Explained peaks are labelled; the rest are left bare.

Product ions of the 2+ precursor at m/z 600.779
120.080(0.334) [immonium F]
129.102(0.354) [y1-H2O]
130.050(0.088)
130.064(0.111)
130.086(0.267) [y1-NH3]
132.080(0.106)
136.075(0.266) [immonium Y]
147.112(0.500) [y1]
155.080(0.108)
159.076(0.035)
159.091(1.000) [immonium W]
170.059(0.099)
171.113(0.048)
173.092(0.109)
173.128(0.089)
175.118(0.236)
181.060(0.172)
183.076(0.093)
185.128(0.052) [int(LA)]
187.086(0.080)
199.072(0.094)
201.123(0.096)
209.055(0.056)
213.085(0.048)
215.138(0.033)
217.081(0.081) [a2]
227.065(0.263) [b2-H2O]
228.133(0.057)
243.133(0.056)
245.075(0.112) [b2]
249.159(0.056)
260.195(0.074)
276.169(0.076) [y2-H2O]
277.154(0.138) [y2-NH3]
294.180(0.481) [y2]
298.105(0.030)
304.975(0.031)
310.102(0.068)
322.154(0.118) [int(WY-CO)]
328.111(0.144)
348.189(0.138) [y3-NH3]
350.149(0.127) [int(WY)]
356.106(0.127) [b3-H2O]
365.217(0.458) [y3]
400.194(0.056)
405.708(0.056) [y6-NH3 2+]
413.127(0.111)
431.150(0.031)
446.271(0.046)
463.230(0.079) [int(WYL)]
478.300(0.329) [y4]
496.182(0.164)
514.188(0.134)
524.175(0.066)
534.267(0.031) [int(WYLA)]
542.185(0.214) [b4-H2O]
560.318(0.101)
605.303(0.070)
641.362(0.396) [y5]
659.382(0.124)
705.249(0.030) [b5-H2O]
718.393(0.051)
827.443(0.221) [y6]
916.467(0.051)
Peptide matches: {"EN(+0.98)EWYLAFK": "confident, 99%"}
Source protein: DNA mismatch repair protein Msh2 (Msh2, P43247)
Organism: Mus musculus
Measured neutral mass: 1199.543 Da

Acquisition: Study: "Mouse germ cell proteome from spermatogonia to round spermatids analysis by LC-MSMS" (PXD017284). Sample origin: Mus musculus. Sample conditions: material: male germ cells; fraction: fraction 1. Proteolysis: trypsin. Precursors were fragmented using HCD; instrument: Q Exactive HF.